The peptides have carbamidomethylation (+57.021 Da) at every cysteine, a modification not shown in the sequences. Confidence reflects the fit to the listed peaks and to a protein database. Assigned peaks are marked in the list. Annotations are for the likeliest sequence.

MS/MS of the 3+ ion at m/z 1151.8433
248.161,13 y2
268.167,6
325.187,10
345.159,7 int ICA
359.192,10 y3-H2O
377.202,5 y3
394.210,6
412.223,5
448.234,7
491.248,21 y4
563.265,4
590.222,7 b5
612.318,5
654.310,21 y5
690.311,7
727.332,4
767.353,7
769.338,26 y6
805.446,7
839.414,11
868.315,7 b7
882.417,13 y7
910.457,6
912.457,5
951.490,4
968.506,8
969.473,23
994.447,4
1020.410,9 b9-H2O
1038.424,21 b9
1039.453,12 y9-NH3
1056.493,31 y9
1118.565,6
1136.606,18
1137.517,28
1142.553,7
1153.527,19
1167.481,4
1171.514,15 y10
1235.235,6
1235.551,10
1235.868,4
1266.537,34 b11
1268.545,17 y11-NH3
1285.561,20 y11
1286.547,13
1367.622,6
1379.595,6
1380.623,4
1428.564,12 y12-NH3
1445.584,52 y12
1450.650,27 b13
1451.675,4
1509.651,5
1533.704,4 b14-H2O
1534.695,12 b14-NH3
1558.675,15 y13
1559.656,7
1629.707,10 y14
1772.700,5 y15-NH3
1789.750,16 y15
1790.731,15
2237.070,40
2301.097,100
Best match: VDCSQYDGLVELATICALCNDSSLDYNETK 0.99
Error: +0.7 ppm; Explained intensity: 51%; Backbone bonds with an ion: 18 of 29; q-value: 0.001; Protein's organism: Danio rerio

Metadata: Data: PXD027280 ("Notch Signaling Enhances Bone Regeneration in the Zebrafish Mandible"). Sample origin: Danio rerio. Experimental condition: material: regenerating mandible tissue. Digest: trypsin. Run on Q Exactive HF. These are deconvoluted peaks, so an ion of higher charge, the precursor included, can appear at its 1+ m/z.